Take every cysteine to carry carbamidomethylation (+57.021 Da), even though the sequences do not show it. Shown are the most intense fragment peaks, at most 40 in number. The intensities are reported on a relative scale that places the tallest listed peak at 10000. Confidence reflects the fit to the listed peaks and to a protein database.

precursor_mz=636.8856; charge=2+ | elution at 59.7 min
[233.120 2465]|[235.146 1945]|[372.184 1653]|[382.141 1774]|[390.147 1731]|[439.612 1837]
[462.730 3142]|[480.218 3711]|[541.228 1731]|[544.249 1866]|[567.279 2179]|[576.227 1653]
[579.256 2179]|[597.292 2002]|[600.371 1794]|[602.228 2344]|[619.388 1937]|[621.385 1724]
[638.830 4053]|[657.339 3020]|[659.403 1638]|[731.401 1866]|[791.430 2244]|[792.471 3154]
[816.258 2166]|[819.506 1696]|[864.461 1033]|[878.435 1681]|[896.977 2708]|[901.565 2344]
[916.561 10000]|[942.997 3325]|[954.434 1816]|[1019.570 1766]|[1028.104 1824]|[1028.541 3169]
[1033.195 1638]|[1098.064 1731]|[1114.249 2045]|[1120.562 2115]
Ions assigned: y5 619.39, y7 819.51, y8 916.56
Candidate: VTGVPISFLLAR
Assignment confidence: 90%
Modified residues: none | Calculated mass: 1271.7602 Da | Error: -2.8 ppm | Intensity explained: 14% | Cleavages seen: 3 of 11 | Neutral mass: 1271.757 Da

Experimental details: Material from Arabidopsis thaliana was analysed. Experimental condition: extract: IgG bead affinity purification, in-gel tryptic digest. Digestion was done with trypsin. The spectra were recorded on maXis.